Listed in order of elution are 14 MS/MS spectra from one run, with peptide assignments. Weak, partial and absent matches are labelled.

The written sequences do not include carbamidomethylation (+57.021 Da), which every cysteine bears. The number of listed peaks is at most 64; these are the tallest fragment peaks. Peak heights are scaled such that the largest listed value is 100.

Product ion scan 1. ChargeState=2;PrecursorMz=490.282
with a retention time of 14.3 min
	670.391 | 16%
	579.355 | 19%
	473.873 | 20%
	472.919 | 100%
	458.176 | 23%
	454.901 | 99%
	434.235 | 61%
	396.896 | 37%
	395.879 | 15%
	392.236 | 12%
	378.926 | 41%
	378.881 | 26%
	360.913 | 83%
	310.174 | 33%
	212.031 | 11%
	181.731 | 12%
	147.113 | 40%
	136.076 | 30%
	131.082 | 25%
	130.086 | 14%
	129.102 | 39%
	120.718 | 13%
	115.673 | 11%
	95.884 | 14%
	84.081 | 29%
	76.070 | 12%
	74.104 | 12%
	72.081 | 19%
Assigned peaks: y1 +K (147.113), y2 +Y (310.174), y5 +AVV (579.355), b7 (670.391), y1-H2O (129.102), y1-NH3 (130.086), a2 (131.082), Imm-V (72.081), Imm-K-NH3 (84.081), Imm-Y (136.076)
Best candidate: SANKAVVYK, probability 90%
Elemental formula: C44H74N12O13 | From protein: Dehydrogenase (BATR1942_18190, A0ABM5M369)

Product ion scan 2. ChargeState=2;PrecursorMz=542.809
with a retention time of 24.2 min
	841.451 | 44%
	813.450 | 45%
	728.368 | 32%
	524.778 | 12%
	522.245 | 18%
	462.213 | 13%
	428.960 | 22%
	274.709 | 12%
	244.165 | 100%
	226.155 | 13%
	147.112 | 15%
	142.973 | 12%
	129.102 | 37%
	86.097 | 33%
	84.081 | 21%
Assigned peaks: y1 +K (147.112), y2 +P (244.165), b7 (728.368), b8 +I (841.451), y1-H2O (129.102), y2-H2O (226.155), Imm-K-NH3 (84.081), Imm-L/I (86.097)
Best candidate: ARVGENTIPK, probability 90%
Elemental formula: C46H81N15O15 | From protein: Cytochrome c oxidase subunit 2 (BATR1942_05220, A0ABM5LVZ4)

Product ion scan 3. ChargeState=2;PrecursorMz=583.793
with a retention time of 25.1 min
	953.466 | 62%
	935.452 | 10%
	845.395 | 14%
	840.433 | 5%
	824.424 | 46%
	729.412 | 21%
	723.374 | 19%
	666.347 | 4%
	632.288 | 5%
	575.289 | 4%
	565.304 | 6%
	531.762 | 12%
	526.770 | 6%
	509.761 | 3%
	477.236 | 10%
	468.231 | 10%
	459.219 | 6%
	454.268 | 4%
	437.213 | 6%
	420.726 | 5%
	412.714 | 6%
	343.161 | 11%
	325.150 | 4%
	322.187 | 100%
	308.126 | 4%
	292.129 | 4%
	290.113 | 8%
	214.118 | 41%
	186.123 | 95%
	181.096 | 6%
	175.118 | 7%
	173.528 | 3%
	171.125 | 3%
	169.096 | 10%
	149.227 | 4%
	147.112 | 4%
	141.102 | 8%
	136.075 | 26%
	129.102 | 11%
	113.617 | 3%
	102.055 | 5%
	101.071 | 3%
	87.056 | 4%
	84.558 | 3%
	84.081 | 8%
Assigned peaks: y1 +R (175.118), y2 +F (322.187), y3 +D (437.213), y4 +K (565.304), y5 +T (666.347), y6 +G (723.374), y7 +T (824.424), y7^2+ (412.714), y8 +E (953.466), y8^2+ (477.236), y9^2+ +V (526.770), b2 +NV (214.118), b3 +E (343.161), b8 (845.395), y8-H2O (935.452), y8-H2O^2+ (468.231), b3-H2O (325.150), a1 (87.056), a2 (186.123), Imm-K-NH3 (84.081), Imm-E (102.055)
Best candidate: NVETGTKDFR, probability 99%
Elemental formula: C49H79N15O18 | From protein: Uracil phosphoribosyltransferase (upp, A0ABM5M1W8)

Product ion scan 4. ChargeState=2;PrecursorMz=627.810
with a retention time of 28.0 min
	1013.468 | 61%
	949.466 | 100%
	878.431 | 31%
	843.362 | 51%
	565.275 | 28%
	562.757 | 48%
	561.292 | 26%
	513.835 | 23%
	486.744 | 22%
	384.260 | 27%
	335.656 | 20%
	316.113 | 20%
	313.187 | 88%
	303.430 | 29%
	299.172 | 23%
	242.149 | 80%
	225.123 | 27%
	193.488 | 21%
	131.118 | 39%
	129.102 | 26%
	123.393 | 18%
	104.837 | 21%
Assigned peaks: y4 (565.275), y6 +YD (843.362), y8 +AV (1013.468), b2 +IQ (242.149), b3 +A (313.187), y7-CH4SO (878.431), y8-CH4SO (949.466), y9-NH3^2+ (562.757), b2-NH3 (225.123), internal QAV (299.172)
Best candidate: IQAVYDDKM(ox)R, probability 90%
Elemental formula: C53H87N15O18S | From protein: Metalloprotease (BATR1942_06230, A0ABM5LWT2)

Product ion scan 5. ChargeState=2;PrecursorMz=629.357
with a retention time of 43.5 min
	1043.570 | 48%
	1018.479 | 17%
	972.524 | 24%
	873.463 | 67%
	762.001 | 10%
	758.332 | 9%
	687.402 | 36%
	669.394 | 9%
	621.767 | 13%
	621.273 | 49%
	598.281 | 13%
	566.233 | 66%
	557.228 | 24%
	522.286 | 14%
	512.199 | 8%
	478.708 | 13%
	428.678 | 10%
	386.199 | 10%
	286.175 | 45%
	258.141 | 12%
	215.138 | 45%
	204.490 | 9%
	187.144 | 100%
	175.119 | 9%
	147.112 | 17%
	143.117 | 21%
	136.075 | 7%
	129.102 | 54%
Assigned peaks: y1 +K (147.112), y6 (687.402), y8 +GE (873.463), y9 +V (972.524), y10 +A (1043.570), y10^2+ (522.286), b2 +TI (215.138), b3 +A (286.175), y1-H2O (129.102), y6-H2O (669.394), a2 (187.144)
Best candidate: TIAVGEPSDKLK, probability 90%
Elemental formula: C55H96N14O19 | From protein: Aminopeptidase (BATR1942_10545, A0ABM5LYU6)

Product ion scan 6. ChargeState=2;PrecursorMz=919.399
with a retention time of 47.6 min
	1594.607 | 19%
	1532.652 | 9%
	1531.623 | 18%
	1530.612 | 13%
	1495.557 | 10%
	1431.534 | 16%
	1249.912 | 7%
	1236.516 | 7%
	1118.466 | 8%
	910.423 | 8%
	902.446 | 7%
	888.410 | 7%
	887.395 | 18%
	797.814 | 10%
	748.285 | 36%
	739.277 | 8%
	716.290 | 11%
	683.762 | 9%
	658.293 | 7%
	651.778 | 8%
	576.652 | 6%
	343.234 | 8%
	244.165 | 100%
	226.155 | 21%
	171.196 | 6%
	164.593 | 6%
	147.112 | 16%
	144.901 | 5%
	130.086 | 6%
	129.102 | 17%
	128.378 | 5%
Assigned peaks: y1 +K (147.112), y2 +P (244.165), y3 +V (343.234), y12 (1532.652), b11^2+ (683.762), b12 +E (1495.557), b12^2+ (748.285), b13^2+ +V (797.814), y1-H2O (129.102), y1-NH3 (130.086), y2-H2O (226.155), b12-H2O^2+ (739.277), prec-CH4SO^2+ (887.395)
Best candidate: GTFTMHM(ox)DHYEEVPK, probability 60%; or GTFTM(ox)HMDHYEEVPK, probability 30%
Localization is not certain.
From protein: Elongation factor G (fusA, A0ABN3ZF15)

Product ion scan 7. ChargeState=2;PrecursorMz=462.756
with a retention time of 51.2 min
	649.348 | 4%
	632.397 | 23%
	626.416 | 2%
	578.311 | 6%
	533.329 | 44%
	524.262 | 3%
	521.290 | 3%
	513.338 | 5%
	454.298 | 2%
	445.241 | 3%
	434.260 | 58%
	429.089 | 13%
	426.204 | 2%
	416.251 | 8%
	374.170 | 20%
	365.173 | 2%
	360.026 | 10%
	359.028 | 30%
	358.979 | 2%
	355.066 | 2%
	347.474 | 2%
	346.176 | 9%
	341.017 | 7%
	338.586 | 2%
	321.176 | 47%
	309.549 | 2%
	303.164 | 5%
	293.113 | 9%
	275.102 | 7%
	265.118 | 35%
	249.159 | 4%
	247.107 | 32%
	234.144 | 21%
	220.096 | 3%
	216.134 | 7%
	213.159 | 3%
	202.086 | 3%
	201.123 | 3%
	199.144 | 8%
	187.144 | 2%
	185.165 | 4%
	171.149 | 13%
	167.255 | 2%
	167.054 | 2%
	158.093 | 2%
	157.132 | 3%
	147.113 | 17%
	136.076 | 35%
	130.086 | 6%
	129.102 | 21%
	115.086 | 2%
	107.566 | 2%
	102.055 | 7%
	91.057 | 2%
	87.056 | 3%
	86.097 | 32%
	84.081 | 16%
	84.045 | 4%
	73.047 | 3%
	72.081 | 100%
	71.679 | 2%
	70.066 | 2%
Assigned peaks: y1 +K (147.113), y2 +S (234.144), y3 +S (321.176), y4 +L (434.260), y5 +V (533.329), y6 +V (632.397), b2 +EY (293.113), y1-H2O (129.102), y1-NH3 (130.086), y2-H2O (216.134), y3-H2O (303.164), y4-H2O (416.251), b2-H2O (275.102), b3-H2O (374.170), a1 (102.055), a2 (265.118), internal VV-CO (171.149), internal VL-CO (185.165), internal VV (199.144), internal LS (201.123), internal VL (213.159), Imm-V (72.081), Imm-E-H2O (84.045), Imm-K-NH3 (84.081), Imm-L/I (86.097), Imm-Y (136.076)
Best candidate: EYVVLSSK, probability 99%
Elemental formula: C42H69N9O14 | From protein: Metal-dependent carboxypeptidase (BATR1942_08895, A0ABN3ZD92)
Likely co-fragmented peptide: SKIIAINAGSSSLK (3+, m/z 463.61): b5 (513.338), y5 (521.290), y6 (578.311), y7 (649.348)

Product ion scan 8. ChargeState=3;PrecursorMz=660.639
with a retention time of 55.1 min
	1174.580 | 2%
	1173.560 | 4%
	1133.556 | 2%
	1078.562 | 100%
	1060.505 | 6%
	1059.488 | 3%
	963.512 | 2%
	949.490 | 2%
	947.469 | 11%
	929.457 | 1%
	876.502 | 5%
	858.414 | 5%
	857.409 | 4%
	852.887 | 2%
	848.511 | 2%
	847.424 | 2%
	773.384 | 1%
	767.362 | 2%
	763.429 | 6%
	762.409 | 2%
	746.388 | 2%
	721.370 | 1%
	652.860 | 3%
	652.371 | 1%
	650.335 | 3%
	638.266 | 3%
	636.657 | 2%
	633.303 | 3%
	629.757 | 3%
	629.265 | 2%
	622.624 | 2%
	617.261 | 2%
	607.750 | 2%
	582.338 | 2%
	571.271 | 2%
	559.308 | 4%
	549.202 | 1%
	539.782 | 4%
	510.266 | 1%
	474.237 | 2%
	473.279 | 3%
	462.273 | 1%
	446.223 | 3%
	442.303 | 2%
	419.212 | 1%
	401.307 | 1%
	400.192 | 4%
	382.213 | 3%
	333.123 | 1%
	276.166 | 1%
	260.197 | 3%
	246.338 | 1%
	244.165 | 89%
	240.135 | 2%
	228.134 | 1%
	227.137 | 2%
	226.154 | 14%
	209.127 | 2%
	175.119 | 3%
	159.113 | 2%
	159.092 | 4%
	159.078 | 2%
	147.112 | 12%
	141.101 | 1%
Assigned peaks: y1 +K (147.112), y6 (721.370), y8 +PE (947.469), y8^2+ (474.237), y9 +W (1133.556), b2 +AS (159.078), y8-H2O (929.457), y14-H2O^2+ (852.887), b3-H2O (240.135), Imm-W (159.092)
Best candidate: ASVQNMSEWPEESKETK, probability 90%
Elemental formula: C83H130N22O32S | From protein: Nuclease/nucleotidase/phosphoesterase (BATR1942_14010, A0ABM5M0M4)

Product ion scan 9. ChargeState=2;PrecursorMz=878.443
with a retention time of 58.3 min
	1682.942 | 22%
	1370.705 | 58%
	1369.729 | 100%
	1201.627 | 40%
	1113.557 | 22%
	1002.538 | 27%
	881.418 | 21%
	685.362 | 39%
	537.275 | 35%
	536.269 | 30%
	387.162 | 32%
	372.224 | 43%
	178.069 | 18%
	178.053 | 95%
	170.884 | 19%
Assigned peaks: y4 (372.224), y9 (1002.538), y11 +AQ (1201.627), y13 +PA (1369.729), y13^2+ (685.362), b4 (387.162), y10-NH3 (1113.557)
Best candidate: NGNTPAAQQNQLFGPAK, probability 90%
Elemental formula: C75H118N24O25 | From protein: C1q domain-containing protein (BATR1942_15130, A0ABM5M1M3)

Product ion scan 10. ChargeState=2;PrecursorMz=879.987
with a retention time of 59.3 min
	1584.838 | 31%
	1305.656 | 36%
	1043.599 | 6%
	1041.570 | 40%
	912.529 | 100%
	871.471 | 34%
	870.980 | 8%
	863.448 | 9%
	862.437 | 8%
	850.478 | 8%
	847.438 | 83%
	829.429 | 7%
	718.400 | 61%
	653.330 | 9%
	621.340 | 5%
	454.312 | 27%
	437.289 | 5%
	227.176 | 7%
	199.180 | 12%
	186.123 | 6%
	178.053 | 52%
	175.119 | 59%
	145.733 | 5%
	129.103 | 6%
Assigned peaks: y1 +R (175.119), y5 (621.340), y6 +P (718.400), y7 +E (847.438), y11 (1305.656), y11^2+ (653.330), b2 +II (227.176), b4 +AR (454.312), b8 (912.529), b9 +E (1041.570), b14 (1584.838), y7-H2O (829.429), b4-NH3 (437.289), a2 (199.180), prec-H2O^2+ (870.980), prec-NH3^2+ (871.471)
Best candidate: IIARPFVDEPGNFKR, probability 90%
Elemental formula: C81H127N23O21 | From protein: Phosphopentomutase (deoB, A0ABN3ZCT4)

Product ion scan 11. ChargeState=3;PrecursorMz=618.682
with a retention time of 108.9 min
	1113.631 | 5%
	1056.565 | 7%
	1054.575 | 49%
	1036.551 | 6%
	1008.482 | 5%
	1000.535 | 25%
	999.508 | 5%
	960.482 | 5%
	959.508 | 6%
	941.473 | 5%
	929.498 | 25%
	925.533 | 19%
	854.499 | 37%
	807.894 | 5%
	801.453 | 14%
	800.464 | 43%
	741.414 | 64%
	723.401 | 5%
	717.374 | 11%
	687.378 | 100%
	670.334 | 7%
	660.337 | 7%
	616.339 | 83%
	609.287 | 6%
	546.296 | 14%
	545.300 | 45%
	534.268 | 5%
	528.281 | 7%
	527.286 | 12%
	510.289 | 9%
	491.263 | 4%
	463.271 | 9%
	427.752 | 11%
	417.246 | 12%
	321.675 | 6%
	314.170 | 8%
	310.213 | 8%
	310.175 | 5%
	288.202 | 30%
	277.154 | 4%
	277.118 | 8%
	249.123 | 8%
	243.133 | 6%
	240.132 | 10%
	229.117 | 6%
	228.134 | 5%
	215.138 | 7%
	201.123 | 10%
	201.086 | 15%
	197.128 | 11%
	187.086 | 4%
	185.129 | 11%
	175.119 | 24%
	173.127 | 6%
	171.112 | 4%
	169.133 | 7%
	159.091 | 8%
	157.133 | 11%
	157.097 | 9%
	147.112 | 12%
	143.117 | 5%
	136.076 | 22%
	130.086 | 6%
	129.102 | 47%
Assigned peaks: y1 +R (175.119), y2 +I (288.202), y3 +E (417.246), y5 +AQ (616.339), y6 +A (687.378), y7 +L (800.464), y8 +E (929.498), y9 +A (1000.535), y10 +L (1113.631), b6^2+ (321.675), b7 +V (741.414), b8 +L (854.499), b8^2+ (427.752), b9 +A (925.533), b9^2+ (463.271), b10 +E (1054.575), y4-NH3 (528.281), b5-H2O (527.286), b7-H2O (723.401), internal LA-CO (157.133), internal PV-CO (169.133), internal SL-CO (173.127), internal LA (185.129), internal PV (197.128), internal AE (201.086), internal SL (201.123), internal EL-CO (215.138), internal EL (243.133), internal LPV (310.213), internal LAE (314.170), internal PVLAE (510.289)
Best candidate: KSESLPVLAELAAQEIR, probability 99%
Elemental formula: C81H140N22O27 | From protein: Rok (BATR1942_04885, A0ABN3Z7Q7)

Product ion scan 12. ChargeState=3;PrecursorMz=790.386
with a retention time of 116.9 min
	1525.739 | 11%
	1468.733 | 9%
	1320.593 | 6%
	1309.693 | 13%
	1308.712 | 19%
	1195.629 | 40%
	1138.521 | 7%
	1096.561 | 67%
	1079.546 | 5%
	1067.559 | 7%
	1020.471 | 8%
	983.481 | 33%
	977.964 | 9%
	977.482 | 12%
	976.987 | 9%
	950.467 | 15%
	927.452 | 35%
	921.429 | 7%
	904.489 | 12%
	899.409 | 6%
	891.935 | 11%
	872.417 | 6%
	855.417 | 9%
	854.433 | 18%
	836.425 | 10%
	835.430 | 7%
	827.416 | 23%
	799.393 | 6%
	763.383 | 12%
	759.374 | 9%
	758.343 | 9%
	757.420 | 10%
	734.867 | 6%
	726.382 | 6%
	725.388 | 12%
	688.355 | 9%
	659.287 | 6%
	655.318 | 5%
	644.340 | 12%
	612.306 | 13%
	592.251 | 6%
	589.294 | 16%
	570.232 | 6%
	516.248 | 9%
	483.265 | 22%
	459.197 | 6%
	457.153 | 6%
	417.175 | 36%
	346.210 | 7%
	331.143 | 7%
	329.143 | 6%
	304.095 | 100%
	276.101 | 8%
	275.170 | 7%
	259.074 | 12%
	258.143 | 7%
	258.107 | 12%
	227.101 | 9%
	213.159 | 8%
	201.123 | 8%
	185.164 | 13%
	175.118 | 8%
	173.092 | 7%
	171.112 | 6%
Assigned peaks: y2 +QK (275.170), y3 +A (346.210), y4 +H (483.265), y5 +E (612.306), y6 +L (725.388), y7 +E (854.433), y8 +E (983.481), y9 +L (1096.561), y10 +V (1195.629), y11 +L (1308.712), y12 +C (1468.733), y12^2+ (734.867), y13 +G (1525.739), y13^2+ (763.383), y15^2+ +GA (827.416), y16^2+ +E (891.935), y17^2+ +A (927.452), y18^2+ +V (976.987), b3 +DGM (304.095), b4 +L (417.175), b5 +V (516.248), y2-NH3 (258.143), y7-H2O (836.425), y9-NH3 (1079.546), a3 (276.101), internal VA (171.112), internal LV-CO (185.164), internal LV (213.159), internal AEG (258.107), internal AEGA (329.143), internal GCL (331.143), y18^2+ isotope (977.482)
Best candidate: DGMLVAEGAGCLVLEELEHAQK, probability 99%
Elemental formula: C100H165N27O35S2 | From protein: 3-oxoacyl-(Acyl-carrier-protein) synthase 2 (BATR1942_00925, A0ABM5LTI8)

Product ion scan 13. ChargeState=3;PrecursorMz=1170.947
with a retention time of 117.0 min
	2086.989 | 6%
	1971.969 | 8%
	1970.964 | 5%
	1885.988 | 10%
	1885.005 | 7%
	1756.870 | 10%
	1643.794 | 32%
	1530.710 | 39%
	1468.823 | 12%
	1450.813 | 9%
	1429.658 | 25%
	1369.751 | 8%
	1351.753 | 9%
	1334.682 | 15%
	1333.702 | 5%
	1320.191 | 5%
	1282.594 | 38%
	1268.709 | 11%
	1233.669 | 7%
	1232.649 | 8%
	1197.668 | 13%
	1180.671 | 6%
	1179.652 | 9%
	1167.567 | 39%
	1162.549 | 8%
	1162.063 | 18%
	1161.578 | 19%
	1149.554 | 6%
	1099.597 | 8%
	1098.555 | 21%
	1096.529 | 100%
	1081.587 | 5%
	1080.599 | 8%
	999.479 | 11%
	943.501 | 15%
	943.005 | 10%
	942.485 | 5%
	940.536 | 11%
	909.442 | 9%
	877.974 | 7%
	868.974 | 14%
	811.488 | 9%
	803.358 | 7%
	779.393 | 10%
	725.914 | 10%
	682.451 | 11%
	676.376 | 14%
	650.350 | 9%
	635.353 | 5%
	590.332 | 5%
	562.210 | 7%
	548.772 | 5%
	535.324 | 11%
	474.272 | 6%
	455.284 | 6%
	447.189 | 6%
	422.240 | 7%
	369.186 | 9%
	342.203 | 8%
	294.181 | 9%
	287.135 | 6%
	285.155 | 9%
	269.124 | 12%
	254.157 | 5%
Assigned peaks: y2 +FK (294.181), y3 +Q (422.240), y4 +L (535.324), y5 +D (650.350), y6 +E (779.393), y8 +GY (999.479), y9 +P (1096.529), y9^2+ (548.772), y10 +A (1167.567), y11 +D (1282.594), y12 +F (1429.658), y13 +T (1530.710), y14 +I (1643.794), y15 +I (1756.870), b3 +VLE (342.203), b4 +L (455.284), b6 +KV (682.451), b7 +E (811.488), b8 +E (940.536), b11 +GTV (1197.668), b12 +A (1268.709), b13 +T (1369.751), b14 +V (1468.823), b17^2+ +GQT (877.974), y10-H2O (1149.554), b10-H2O (1080.599), b10-NH3 (1081.587), b11-H2O (1179.652), b11-H2O^2+ (590.332), b13-H2O (1351.753), b13-H2O^2+ (676.376), b14-H2O (1450.813), b14-H2O^2+ (725.914), b17-H2O^2+ (868.974), internal GQT-H2O (269.124), internal VGQ (285.155), internal GQT (287.135), internal PGYE (447.189), internal PGYED (562.210)
Best candidate: VLELKVEEGTVATVGQTIITFDAPGYEDLQFK, probability 99%
Elemental formula: C160H252N36O52 | From protein: Dihydrolipoamide acetyltransferase component of pyruvate dehydrogenase complex (BATR1942_05070, A0ABM5LW19)

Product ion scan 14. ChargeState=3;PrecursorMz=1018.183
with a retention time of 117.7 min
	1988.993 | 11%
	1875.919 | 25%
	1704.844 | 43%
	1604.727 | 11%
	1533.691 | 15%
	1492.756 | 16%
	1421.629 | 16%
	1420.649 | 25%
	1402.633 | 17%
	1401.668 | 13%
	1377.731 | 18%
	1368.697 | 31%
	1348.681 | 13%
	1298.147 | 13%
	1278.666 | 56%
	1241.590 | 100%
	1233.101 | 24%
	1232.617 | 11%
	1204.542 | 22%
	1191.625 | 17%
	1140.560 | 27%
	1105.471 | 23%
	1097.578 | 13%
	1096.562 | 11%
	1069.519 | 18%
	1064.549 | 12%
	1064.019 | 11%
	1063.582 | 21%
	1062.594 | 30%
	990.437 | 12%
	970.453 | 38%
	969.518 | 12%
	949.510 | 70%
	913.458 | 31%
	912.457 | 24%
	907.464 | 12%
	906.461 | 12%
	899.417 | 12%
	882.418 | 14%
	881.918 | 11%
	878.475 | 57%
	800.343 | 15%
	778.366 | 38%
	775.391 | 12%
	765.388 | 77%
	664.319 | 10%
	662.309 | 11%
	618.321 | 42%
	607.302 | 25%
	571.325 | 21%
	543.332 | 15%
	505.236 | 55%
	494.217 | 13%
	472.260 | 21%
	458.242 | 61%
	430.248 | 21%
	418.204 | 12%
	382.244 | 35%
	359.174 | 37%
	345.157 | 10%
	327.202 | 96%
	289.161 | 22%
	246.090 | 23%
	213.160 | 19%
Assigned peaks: y2 +NR (289.161), y3 +E (418.204), y4 +S (505.236), y5 +L (618.321), y6 +F (765.388), y7 +L (878.475), y8 +A (949.510), y9 +L (1062.594), y10 +E (1191.625), y11 +S (1278.666), y12 +V (1377.731), y13 +D (1492.756), y15 +PD (1704.844), y17 +GN (1875.919), y18 +L (1988.993), y23^2+ (1298.147), b2 +LV (213.160), b3 +N (327.202), b4 +M (458.242), b5 +I (571.325), b12 (1348.681), y22-NH3^2+ (1233.101), a4 (430.248), a5 (543.332), internal NM (246.090), internal VNM (345.157), internal NMI (359.174), internal PMQH (494.217), internal PMQHL (607.302), internal PMQHLG (664.319)
Best candidate: LVNMIPMQHLGNPDDVSELALFLSENR, probability 99%
Elemental formula: C133H214N36O42S2 | From protein: 3-oxoacyl-(Acyl-carrier-protein) reductase (BATR1942_00935, A0ABM5LTX5)

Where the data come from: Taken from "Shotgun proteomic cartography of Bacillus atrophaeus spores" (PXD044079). Sample species: Bacillus atrophaeus ATCC 9372. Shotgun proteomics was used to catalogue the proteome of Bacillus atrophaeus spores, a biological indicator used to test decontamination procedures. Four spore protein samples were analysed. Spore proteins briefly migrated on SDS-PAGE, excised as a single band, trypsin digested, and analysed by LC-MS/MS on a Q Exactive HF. Experimental condition: strain: ATCC 9372; material: spores; extract: SDS-PAGE single band, trypsin digest. The protease here was trypsin. Instrument for these spectra: Q Exactive HF.